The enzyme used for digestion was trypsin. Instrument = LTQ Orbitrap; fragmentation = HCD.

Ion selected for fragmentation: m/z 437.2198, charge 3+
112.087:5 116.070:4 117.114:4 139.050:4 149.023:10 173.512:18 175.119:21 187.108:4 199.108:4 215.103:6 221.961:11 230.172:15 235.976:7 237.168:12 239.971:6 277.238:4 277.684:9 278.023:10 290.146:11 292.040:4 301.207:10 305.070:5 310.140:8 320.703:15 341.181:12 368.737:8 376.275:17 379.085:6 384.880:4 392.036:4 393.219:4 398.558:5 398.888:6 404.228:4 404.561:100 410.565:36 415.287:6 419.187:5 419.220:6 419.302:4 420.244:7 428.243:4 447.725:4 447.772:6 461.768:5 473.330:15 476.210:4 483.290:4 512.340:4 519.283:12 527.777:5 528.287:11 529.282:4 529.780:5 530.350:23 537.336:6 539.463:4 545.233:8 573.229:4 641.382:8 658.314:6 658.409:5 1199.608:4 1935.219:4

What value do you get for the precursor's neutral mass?
1308.638 Da, obtained as 3 × (m/z − 1.00728).

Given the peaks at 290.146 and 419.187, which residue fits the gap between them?
Between the peaks lies a gap of 129.041, matching glutamate (E), for which the residue mass is 129.043.

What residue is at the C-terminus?
It is arginine (R).

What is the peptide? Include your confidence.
{"[+229.1629]-APRIS[+79.9663]GEDR": 0.99}

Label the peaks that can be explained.
112.09 immonium R-NH3
175.12 y1
230.17 intact tag
277.68 b3(2+)
290.15 y2
301.21 b1
368.74 b5-H3PO4(2+)
404.56 prec-H3PO4(3+)
419.19 y3
461.77 b7-H3PO4(2+)
476.21 y4
519.28 b8-H3PO4(2+)
537.34 b3-NH3
545.23 y5-H3PO4
658.31 y6-H3PO4

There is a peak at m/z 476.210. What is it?
m/z 476.210 is labelled y4, which refers to the last 4 residues (GEDR), charge 1+.

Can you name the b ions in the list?
b1 and b3.

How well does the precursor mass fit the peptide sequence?
Calculated m/z: 437.2203; error: -1.1 ppm.